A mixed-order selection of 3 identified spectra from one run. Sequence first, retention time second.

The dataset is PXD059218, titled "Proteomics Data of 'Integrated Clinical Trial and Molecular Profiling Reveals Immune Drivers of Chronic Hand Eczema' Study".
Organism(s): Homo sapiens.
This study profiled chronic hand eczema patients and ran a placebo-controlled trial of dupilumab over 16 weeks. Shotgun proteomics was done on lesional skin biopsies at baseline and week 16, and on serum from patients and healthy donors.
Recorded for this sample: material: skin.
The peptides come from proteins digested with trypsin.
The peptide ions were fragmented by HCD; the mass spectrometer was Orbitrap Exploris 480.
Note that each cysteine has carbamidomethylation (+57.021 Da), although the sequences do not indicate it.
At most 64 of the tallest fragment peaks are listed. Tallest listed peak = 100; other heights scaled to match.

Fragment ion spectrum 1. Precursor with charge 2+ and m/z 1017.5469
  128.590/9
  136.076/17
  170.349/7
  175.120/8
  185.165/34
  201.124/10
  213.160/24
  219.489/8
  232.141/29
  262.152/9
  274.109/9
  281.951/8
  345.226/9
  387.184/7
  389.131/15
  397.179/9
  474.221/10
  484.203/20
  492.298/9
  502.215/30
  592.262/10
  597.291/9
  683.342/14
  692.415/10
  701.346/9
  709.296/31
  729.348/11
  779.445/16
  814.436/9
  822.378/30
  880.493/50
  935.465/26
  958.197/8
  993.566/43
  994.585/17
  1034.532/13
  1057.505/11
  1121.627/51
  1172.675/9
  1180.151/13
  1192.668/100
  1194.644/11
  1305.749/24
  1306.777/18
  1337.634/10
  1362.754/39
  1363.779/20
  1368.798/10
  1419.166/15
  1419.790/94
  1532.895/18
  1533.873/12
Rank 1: ISEGDIGGIAQITSSLFLGR (confidence 99%)
Peak labels:
* 175.120 = y1+ +R
* 232.141 = y2+ +G
* 345.226 = y3+ +L
* 492.298 = y4+ +F
* 692.415 = y6+ +SL
* 779.445 = y7+ +S
* 880.493 = y8+ +T
* 993.566 = y9+ +I
* 1121.627 = y10+ +Q
* 1192.668 = y11+ +A
* 1305.749 = y12+ +I
* 1362.754 = y13+ +G
* 1419.790 = y14+ +G
* 1532.895 = y15+ +I
* 201.124 = b2+ +IS
* 387.184 = b4+ +EG
* 502.215 = b5+ +D
* 729.348 = b8+ +IGG
* 484.203 = b5-H2O+
* 597.291 = b6-H2O+
* 474.221 = a5+
* 701.346 = a8+
* 389.131 = internal SEGD
Recorded at 91.4 min

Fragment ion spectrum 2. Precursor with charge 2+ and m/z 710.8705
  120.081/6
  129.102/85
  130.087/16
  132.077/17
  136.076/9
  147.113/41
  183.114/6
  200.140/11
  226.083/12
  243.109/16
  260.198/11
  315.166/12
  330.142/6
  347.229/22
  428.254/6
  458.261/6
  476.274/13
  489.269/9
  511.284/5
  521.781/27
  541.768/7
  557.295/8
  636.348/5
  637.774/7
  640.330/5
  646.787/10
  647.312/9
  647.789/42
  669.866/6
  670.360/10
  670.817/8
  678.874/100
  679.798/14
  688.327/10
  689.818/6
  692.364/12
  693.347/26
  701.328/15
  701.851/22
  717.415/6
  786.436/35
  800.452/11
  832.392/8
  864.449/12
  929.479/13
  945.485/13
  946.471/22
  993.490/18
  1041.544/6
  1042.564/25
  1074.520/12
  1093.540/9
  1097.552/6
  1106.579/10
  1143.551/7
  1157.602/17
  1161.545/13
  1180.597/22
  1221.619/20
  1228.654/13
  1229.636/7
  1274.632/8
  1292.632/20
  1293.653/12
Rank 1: KMDLESQIESLK (confidence 99%)
Peak labels:
* 147.113 = y1+ +K
* 260.198 = y2+ +L
* 347.229 = y3+ +S
* 476.274 = y4+ +E
* 717.415 = y6+ +QI
* 1292.632 = y11+
* 832.392 = b7+
* 945.485 = b8+ +I
* 1074.520 = b9+ +E
* 1161.545 = b10+ +S
* 1274.632 = b11+ +L
* 129.102 = y1-H2O+
* 130.087 = y1-NH3+
* 458.261 = y4-H2O+
* 786.436 = y7-H2O+
* 1143.551 = b10-H2O+
Recorded at 44.5 min

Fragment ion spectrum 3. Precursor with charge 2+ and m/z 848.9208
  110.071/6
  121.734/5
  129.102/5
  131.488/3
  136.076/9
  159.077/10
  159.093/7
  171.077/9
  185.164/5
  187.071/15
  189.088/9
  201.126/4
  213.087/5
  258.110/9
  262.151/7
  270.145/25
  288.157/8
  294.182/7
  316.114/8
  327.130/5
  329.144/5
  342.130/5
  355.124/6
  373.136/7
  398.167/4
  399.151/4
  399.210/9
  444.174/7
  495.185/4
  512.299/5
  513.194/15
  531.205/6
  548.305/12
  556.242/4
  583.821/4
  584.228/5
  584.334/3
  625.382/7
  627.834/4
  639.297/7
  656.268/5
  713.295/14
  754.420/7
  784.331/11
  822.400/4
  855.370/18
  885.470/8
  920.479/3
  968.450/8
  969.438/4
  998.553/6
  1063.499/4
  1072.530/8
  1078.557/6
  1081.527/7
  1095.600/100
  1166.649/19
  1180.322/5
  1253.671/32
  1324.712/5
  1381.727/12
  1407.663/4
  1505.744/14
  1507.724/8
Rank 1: DAEGASAPLMELLHSR (confidence 99%)
Peak labels:
* 262.151 = y2+ +SR
* 399.210 = y3+ +H
* 512.299 = y4+ +L
* 625.382 = y5+ +L
* 754.420 = y6+ +E
* 885.470 = y7+ +M
* 998.553 = y8+ +L
* 1095.600 = y9+ +P
* 548.305 = y9++
* 1166.649 = y10+ +A
* 583.821 = y10++
* 1253.671 = y11+ +S
* 1324.712 = y12+ +A
* 1381.727 = y13+ +G
* 187.071 = b2+ +DA
* 316.114 = b3+ +E
* 373.136 = b4+ +G
* 444.174 = b5+ +A
* 531.205 = b6+ +S
* 1078.557 = y9-NH3+
* 355.124 = b4-H2O+
* 513.194 = b6-H2O+
* 584.228 = b7-H2O+
* 159.077 = a2+
* 258.110 = internal AEG
* 329.144 = internal AEGA
* 110.071 = H immonium
Recorded at 74.2 min